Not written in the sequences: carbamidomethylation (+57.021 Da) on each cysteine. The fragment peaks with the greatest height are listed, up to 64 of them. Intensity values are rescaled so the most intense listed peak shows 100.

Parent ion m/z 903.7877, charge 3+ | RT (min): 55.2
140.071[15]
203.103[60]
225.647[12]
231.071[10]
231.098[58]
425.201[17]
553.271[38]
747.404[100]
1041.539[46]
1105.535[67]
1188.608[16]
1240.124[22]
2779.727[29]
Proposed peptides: {"TEAGATLTVKEDQIFPM(ox)NPPKYDK": "low, 60%"}
Measured neutral mass: 2708.341 Da
Peak assignments:
425.201	y3
747.404	y6
1105.535	y9
553.271	y9++
1240.124	y22++
231.098	b2
1041.539	y9-CH4SO
1188.608	y10-CH4SO
203.103	a2

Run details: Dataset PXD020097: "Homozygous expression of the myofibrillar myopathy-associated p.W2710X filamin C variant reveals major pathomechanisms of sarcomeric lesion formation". The sample was taken from Mus musculus. Digest: trypsin. The instrument in this experiment was Q Exactive.